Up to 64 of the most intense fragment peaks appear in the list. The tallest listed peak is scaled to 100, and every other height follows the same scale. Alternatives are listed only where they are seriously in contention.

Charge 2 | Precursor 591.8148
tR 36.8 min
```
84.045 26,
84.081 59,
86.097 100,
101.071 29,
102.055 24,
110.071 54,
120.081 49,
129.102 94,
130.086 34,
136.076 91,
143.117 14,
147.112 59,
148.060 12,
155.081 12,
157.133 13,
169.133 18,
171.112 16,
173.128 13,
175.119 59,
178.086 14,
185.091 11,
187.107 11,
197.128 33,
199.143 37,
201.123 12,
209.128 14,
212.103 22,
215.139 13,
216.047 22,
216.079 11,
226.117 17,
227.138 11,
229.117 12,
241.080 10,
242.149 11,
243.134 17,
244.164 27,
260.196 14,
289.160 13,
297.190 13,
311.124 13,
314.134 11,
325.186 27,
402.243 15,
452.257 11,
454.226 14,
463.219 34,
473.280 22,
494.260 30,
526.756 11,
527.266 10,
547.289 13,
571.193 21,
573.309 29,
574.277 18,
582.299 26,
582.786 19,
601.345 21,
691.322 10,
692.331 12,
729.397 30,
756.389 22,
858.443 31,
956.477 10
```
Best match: [Delta:H(2)C(2)]-LGQEQQALNR (0.85); else something unlisted (0.15)
PTMs: an acetaldehyde adduct on the N-terminus | Matched intensity: 33% | Bonds covered: 8 of 9 | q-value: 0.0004 | Protein: Cingulin (Cgn, P59242) | Location: 800-809 | Residues the ladder does not order: L1-G2
Matched peaks: y_1 at 175.12; y_2 at 289.16; y_3 at 402.24; y_4 at 473.28; y_5 at 601.35; y_6 at 729.40; y_7 at 858.44; b_2 at 197.13; b_3 at 325.19; b_4 at 454.23; b_5 at 582.30; b_6-18 at 692.33; a_2 at 169.13; a_3 at 297.19; immonium E-18 at 84.05; immonium L/I at 86.10; immonium Q at 101.07; immonium E at 102.06

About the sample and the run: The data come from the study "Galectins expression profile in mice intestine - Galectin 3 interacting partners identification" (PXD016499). The sample was prepared from Mus musculus. Experimental condition: strain: C57BL/6; material: jejunum enterocytes. The peptides result from digestion with trypsin. Fragmentation was carried out by HCD.